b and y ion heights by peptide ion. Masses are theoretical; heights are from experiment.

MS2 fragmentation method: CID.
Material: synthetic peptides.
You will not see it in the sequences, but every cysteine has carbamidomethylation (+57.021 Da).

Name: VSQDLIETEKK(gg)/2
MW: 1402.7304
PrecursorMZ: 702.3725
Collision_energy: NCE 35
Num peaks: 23
261.156 140 y1
315.166 20 b3
389.251 150 y2
430.193 110 b4
431.237 50 y6++
487.779 919 y7++
518.293 160 y3
543.277 280 b5
545.293 60 y8++
572.298 60 b10++
609.322 240 y9++
619.341 529 y4
652.838 250 y10++
656.361 300 b6
748.384 919 y5
785.404 130 b7
861.468 999 y6
886.452 60 b8
974.552 230 y7
1015.494 90 b9
1089.579 160 y8
1143.589 120 b10
1217.637 40 y9

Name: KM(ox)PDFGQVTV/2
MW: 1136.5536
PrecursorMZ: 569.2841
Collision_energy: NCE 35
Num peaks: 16
219.134 240 y2
276.138 60 b2
318.202 40 y3
410.687 30 b7++
446.261 50 y4
460.221 230 b8++
488.217 90 b4
503.282 60 y5
510.745 999 b9++
635.286 60 b5
650.351 30 y6
692.307 10 b6
820.366 180 b7
862.430 120 y8
919.434 549 b8
1020.482 20 b9

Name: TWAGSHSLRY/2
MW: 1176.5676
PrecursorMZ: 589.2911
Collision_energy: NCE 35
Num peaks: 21
182.081 30 y1
288.134 370 b2
338.182 130 y2
359.171 70 b3
364.162 40 b7++
381.698 30 y6++
410.209 70 y7++
416.193 10 b4
445.728 729 y8++
451.266 80 y3
498.754 460 b9++
503.225 20 b5
538.298 390 y4
640.284 60 b6
675.357 240 y5
727.316 50 b7
762.389 140 y6
819.411 519 y7
840.400 30 b8
890.448 999 y8
996.501 30 b9

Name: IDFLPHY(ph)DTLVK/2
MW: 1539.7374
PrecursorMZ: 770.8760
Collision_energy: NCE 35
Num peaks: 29
229.118 20 b2
246.181 20 y2
359.265 20 y3
376.187 220 b3
460.313 100 y4
478.218 110 y7++
483.710 10 b7++
489.271 50 b4
526.744 500 y8++
541.223 20 b8++
575.340 20 y5
583.286 120 y9++
586.324 30 b5
591.747 40 b9++
648.289 30 b10++
656.820 310 y10++
697.823 70 b11++
714.334 200 y11++
723.382 60 b6
818.370 80 y6
955.428 60 y7
966.412 20 b7
1052.481 999 y8
1081.439 120 b8
1165.565 50 y9
1182.487 40 b9
1295.571 40 b10
1312.634 10 y10
1394.639 100 b11